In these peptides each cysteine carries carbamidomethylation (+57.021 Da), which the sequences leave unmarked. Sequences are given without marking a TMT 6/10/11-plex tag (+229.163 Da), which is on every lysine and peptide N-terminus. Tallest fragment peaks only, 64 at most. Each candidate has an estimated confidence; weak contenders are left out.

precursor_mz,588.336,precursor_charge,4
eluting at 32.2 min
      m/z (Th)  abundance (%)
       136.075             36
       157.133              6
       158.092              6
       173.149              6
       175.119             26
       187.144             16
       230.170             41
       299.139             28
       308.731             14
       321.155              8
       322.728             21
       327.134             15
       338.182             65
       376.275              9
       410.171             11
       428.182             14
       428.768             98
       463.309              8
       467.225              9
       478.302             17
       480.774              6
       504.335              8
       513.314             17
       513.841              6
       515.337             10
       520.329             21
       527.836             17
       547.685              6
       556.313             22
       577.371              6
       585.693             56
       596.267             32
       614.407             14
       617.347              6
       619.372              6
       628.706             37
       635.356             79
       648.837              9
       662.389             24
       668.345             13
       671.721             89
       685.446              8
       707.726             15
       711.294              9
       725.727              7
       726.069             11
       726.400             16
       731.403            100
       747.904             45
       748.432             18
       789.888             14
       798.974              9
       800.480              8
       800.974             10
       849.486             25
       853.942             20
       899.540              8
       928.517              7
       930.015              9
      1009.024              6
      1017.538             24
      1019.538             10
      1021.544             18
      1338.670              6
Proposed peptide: GKPDVVVKEDEEYR
Conf.: firm
Modified residues: only the fixed ones
Explained intensity: 51%
Cleavages seen: 11 of 13
From protein: Acetyl-CoA acetyltransferase, mitochondrial (ACAT1, A0ABI7XE45)
Taxon: Felis catus
Precursor neutral mass: 2349.315 Da
Assignments: 136.075 Imm-Y, 158.092 y1-NH3, 175.119 y1, 230.170 whole tag, 321.155 y2-NH3, 322.728 b2²⁺, 338.182 y2, 428.768 b4²⁺, 467.225 y3, 478.302 b5²⁺, 504.335 b8³⁺, 527.836 b6²⁺, 577.371 b7²⁺, 585.693 b10³⁺, 596.267 y4, 628.706 b11³⁺, 648.837 y8²⁺, 671.721 b12³⁺, 685.446 internal VVKE, 711.294 y5, 726.069 b13³⁺, 726.400 b13³⁺+i, 747.904 y10²⁺, 853.942 y12²⁺

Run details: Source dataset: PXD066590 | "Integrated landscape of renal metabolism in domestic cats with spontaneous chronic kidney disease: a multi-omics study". The sample is from Felis catus. The sample: material: kidney medulla. For digestion, trypsin was used. Which instrument? Orbitrap Fusion Lumos.